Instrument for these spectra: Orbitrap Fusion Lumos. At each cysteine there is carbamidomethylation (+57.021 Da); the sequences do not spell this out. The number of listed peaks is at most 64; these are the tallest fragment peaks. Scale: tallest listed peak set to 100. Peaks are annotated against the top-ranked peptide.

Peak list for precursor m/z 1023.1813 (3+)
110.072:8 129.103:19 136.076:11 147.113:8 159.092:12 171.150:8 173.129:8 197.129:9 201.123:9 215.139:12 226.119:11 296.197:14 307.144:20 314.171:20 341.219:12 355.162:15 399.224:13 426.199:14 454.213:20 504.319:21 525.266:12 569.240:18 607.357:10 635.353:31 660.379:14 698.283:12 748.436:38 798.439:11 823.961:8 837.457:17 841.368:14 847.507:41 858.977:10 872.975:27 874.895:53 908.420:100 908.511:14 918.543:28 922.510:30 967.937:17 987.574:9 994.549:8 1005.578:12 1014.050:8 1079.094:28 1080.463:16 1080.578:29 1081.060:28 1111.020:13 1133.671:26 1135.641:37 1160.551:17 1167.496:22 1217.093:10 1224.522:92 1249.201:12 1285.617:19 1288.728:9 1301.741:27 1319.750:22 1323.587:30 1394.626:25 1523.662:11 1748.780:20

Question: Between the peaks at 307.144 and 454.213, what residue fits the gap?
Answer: That is a gap of 147.069, so it matches phenylalanine (F) (residue mass 147.068).

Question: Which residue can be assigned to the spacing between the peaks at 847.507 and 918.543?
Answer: Observed difference: 71.036. Matching residue: alanine (A). Residue mass: 71.037.

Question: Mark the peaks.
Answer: y1 = 147.113, y2 = 307.144, y3 = 454.213, y4 = 569.240, y5 = 698.283, y7 = 908.420, y9 = 1080.463, y10 = 1167.496, y11 = 1224.522, y12 = 1323.587, y13 = 1394.626, y14 = 1523.662, y17 = 1748.780, y17++ = 874.895, y18++ = 967.937, y21++ = 1111.020, y22++ = 1160.551, y23++ = 1217.093, y24++ = 1285.617, b3 = 314.171, b6 = 635.353, b7 = 748.436, b8 = 847.507, b9 = 918.543, b10 = 1005.578, b11 = 1133.671, b12 = 1319.750, b12++ = 660.379, b16++ = 837.457, b17++ = 872.975, b18++ = 922.510, y1-H2O = 129.103, b12-H2O = 1301.741, b21-H2O++ = 1014.050, a2 = 171.150, a6 = 607.357, internal PGA = 226.119, internal PGAE = 355.162, internal VDLA = 399.224, internal PGAEA = 426.199, internal PGAEAV = 525.266, imm(H) = 110.072, imm(W) = 159.092

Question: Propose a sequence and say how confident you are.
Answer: VVDLAHLVASKWPGAEAVGSGDPLEDFCK (almost certain, 99%)

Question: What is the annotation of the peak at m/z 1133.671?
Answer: m/z 1133.671: b11, the first 11 residues (VVDLAHLVASK), charge 1+.